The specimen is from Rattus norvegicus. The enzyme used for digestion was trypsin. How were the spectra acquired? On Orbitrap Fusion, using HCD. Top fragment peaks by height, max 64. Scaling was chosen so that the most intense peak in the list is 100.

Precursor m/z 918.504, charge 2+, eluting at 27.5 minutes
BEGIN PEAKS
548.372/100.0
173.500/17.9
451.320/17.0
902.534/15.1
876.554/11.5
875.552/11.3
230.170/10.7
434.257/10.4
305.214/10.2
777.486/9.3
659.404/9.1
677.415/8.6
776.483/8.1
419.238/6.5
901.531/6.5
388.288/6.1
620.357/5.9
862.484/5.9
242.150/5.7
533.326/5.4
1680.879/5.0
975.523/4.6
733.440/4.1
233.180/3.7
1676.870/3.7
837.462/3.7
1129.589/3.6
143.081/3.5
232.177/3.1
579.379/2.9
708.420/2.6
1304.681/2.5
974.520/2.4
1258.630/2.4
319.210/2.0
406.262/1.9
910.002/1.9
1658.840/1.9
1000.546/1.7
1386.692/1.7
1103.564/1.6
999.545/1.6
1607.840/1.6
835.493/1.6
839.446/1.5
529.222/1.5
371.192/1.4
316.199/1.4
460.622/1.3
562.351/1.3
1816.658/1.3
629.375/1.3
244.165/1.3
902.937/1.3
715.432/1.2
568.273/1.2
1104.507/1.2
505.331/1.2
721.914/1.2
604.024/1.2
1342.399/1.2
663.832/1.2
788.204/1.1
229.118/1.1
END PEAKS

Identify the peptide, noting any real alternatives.
(+304.21)-EVSLEHEEQK(+304.21)
Chance of being right: 99%

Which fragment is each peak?
* 451.320 = y1
* 434.257 = b1
* 305.214 = tag ion
* 620.357 = b3
* 862.484 = b5
* 533.326 = b2
* 733.440 = b4
* 837.462 = y4
* 579.379 = y2
* 708.420 = y3
* 974.520 = y5
* 406.262 = a1
* 1000.546 = b6 isotope
* 1103.564 = y6
* 999.545 = b6
* 562.351 = y2-NH3
* 715.432 = b4-H2O
* 505.331 = a2

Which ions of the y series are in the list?
y1, y2, y3, y4, y5 and y6.

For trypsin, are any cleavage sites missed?
Count: 0.